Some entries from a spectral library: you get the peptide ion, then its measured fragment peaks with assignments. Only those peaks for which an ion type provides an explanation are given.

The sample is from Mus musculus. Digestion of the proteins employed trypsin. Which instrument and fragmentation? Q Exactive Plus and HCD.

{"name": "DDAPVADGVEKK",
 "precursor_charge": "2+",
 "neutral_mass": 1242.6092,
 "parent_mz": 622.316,
 "mz_values": [88.040, 129.102, 130.086, 141.102, 147.113, 169.098, 169.133, 171.113, 197.128, 203.066, 231.061, 268.165, 274.102, 275.208, 302.097, 383.193, 399.151, 462.760, 471.766, 507.286, 539.281, 560.339, 675.368, 746.403, 845.472, 942.524],
 "intensity_values": [6, 54, 15, 8, 25, 9, 40, 15, 24, 18, 84, 12, 9, 18, 20, 16, 11, 5, 100, 19, 6, 31, 20, 70, 31, 77],
 "ion": ["a1", "y1-H2O", "y1-NH3", "internal-AP-CO", "y1", "internal-AP", "internal-PV-CO", "internal-VA", "internal-PV", "a2", "b2", "internal-APV", "a3", "y2", "b3", "internal-DAPV", "b4", "y9-H2O++", "y9++", "y10++", "internal-PVADGV", "y5", "y6", "y7", "y8", "y9"]}
Conf.: strong

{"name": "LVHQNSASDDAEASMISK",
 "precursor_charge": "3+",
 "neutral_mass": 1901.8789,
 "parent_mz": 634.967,
 "mz_values": [147.113, 185.165, 234.145, 318.092, 331.175, 347.228, 350.219, 468.213, 478.273, 525.243, 534.239, 565.302, 592.320, 661.337, 679.351, 732.378, 747.374, 750.390, 765.381, 836.422, 951.441, 952.446, 1066.489, 1067.478, 1153.499],
 "intensity_values": [50, 20, 99, 41, 24, 41, 30, 28, 42, 21, 30, 62, 27, 23, 39, 28, 25, 51, 100, 44, 32, 41, 22, 48, 24],
 "ion": ["y1", "a2", "y2", "internal-SDD", "b6-H2O++", "y3", "b3", "b9-NH3++", "b4", "b10-H2O++", "b10++", "y5", "b5", "b6-H2O", "b6", "b7-H2O", "y7-H2O", "b7", "y7", "y8", "y9", "b9", "y10", "b10", "y11"]}
Conf.: very strong

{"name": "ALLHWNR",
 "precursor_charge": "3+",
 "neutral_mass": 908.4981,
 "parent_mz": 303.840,
 "mz_values": [86.097, 87.056, 110.071, 112.087, 157.133, 158.092, 159.092, 175.119, 289.160, 306.653, 363.196, 364.235, 458.212, 475.240, 612.299],
 "intensity_values": [100, 5, 32, 3, 25, 3, 4, 22, 6, 57, 10, 2, 3, 47, 14],
 "ion": ["L/I immonium", "N immonium", "H immonium", "R-NH3 immonium", "a2", "y1-NH3", "W immonium", "y1", "y2", "y4++", "y5++", "internal-LLH", "y3-NH3", "y3", "y4"]}
Conf.: very strong

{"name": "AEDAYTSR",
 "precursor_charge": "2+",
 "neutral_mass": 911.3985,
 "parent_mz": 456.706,
 "mz_values": [74.061, 84.045, 88.040, 102.055, 112.087, 136.076, 158.092, 173.092, 175.119, 201.087, 262.154, 316.114, 363.199, 526.262, 597.298, 712.327],
 "intensity_values": [13, 28, 29, 60, 12, 86, 32, 100, 56, 56, 14, 17, 28, 38, 41, 79],
 "ion": ["T immonium", "E-H2O immonium", "D immonium", "E immonium", "R-NH3 immonium", "Y immonium", "y1-NH3", "a2", "y1", "b2", "y2", "b3", "y3", "y4", "y5", "y6"]}
Conf.: very strong

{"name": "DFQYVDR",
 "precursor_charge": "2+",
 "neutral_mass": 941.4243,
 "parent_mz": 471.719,
 "mz_values": [72.081, 84.045, 88.040, 101.071, 112.087, 120.081, 136.075, 158.092, 175.119, 235.107, 245.093, 263.102, 273.119, 290.145, 331.665, 389.213, 391.157, 552.276, 662.325, 663.308, 680.335],
 "intensity_values": [29, 15, 11, 30, 4, 35, 6, 6, 46, 100, 5, 12, 9, 13, 18, 20, 4, 58, 7, 24, 32],
 "ion": ["V immonium", "Q-NH3 immonium", "a1", "Q immonium", "R-NH3 immonium", "F immonium", "Y immonium", "y1-NH3", "y1", "a2", "b2-H2O", "b2", "y2-NH3", "y2", "y5-H2O++", "y3", "b3", "y4", "y5-H2O", "y5-NH3", "y5"]}
Conf.: very strong